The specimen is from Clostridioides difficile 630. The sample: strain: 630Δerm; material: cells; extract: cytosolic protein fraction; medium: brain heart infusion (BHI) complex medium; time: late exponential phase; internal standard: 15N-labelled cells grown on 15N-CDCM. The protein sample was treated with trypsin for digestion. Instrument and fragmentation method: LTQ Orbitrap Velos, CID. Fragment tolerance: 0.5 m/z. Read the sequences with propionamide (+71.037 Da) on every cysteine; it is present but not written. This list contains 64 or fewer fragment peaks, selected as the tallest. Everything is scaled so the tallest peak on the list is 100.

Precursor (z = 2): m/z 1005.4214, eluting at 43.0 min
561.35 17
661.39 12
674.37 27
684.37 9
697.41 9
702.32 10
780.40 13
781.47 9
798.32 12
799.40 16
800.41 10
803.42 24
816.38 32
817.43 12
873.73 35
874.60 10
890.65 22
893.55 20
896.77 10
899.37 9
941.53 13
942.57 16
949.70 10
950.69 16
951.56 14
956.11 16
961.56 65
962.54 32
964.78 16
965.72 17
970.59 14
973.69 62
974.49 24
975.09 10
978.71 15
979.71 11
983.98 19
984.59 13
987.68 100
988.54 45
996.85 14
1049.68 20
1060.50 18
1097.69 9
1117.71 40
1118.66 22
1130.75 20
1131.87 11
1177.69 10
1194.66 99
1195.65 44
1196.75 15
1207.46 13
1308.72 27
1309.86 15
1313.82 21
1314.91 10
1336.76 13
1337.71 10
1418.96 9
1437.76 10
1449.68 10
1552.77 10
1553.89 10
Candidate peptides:
  SPASDDENPM(+15.99)FELENGNK (99%)
Modified residues: oxidation on M10
Elemental formula: C82H124N22O35S
Theoretical neutral mass: 2008.8320 Da
Precursor error: -1.9 ppm
Cleavages seen: 9 of 17
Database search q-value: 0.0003
Protein: (R)-2-hydroxy-4-methylpentanoate CoA-transferase (hadA, Q5U921)
Location: 51-68
Ion assignments:
| m/z | ion |
|---|---|
| 561.35 | y5+ |
| 674.37 | y6+ |
| 684.37 | b7-H2O+ |
| 702.32 | b7+ |
| 798.32 | b8-H2O+ |
| 799.40 | b8-NH3+ |
| 800.41 | b8-NH3+ 13C |
| 803.42 | y7+ |
| 816.38 | b8+ |
| 817.43 | b8+ 13C |
| 1060.50 | b10+ |
| 1097.69 | y9+ |
| 1194.66 | y10+ |
| 1195.65 | y10+ 13C |
| 1207.46 | b11+ |
| 1308.72 | y11+ |
| 1309.86 | y11+ 13C |
| 1437.76 | y12+ |
| 1449.68 | b13+ |
| 1552.77 | y13+ |
| 1553.89 | y13+ 13C |